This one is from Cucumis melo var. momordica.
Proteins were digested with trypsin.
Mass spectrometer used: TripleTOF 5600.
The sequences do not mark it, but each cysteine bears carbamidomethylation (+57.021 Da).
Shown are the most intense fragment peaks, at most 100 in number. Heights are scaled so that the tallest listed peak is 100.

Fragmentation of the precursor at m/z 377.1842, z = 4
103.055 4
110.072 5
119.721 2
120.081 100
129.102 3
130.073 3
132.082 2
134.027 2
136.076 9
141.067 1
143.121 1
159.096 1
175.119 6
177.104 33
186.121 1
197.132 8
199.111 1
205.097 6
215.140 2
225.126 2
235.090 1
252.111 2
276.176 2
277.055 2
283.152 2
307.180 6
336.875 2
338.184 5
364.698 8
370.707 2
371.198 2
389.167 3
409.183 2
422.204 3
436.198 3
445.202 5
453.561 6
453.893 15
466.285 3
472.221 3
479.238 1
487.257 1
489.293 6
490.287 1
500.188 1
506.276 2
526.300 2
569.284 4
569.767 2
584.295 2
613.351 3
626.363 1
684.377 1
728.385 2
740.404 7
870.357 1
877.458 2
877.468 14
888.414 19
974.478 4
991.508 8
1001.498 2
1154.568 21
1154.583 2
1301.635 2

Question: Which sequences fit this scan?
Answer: FGFYNHGGHWKR
Confidence in the match: 99%

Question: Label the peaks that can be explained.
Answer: 110.072 = imm. H; 120.081 = imm. F; 136.076 = imm. Y; 175.119 = y1; 177.104 = a2; 205.097 = b2; 252.111 = internal NH; 370.707 = y6++; 453.561 = y11+++; 489.293 = y3; 569.284 = y9-NH3++; 626.363 = y4; 740.404 = y6; 877.458 = y7; 974.478 = y8-NH3; 991.508 = y8; 1154.568 = y9; 1301.635 = y10